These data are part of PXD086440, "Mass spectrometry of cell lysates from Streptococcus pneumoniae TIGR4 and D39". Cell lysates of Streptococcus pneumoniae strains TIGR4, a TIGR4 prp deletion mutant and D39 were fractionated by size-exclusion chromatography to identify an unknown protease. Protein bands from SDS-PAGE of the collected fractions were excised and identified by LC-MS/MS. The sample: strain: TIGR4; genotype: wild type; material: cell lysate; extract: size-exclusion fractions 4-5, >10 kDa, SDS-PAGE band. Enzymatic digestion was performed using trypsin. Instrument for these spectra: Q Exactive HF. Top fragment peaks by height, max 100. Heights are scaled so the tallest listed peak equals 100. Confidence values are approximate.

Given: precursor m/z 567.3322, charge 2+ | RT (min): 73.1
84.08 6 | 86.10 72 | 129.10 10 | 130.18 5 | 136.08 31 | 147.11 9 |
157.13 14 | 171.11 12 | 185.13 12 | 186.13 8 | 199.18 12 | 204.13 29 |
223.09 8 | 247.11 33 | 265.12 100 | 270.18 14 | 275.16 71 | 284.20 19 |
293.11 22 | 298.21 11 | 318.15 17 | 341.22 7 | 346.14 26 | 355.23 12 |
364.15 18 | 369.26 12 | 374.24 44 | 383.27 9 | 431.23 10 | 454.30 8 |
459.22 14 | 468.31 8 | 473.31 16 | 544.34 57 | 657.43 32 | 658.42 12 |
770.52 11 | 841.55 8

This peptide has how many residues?
Residues: 11.

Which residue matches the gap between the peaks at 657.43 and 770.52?
Subtraction gives 113.09, which matches the residue mass of leucine or isoleucine (L/I) (113.08).

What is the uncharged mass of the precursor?
The m/z less the proton mass (1.00728), all multiplied by 2, is 1132.650 Da.

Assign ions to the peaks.
265.12 a2 | 86.10 Imm-L/I | 544.34 y6 | 374.24 y4 | 657.43 y7 | 136.08 Imm-Y | 204.13 y2 | 346.14 b3-H2O | 293.11 b2 | 284.20 IAV internal | 364.15 b3 | 473.31 y5 | 270.18 AVV internal | 459.22 b4-H2O | 157.13 AL-CO internal | 171.11 AV internal | 185.13 AL internal | 770.52 y8 | 129.10 y1-H2O | 147.11 y1 | 383.27 IAVV internal | 186.13 y2-H2O | 841.55 y9 | 84.08 Imm-K-NH3

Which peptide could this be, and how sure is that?
EYALIAVVAGK 99%

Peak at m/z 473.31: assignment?
The ion y5 gives the peak at m/z 473.31; it corresponds to the last 5 residues (VVAGK), charge 1+.

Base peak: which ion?
Ion a2 is the peak at m/z 265.12: the first 2 residues (EY), charge 1+, minus CO.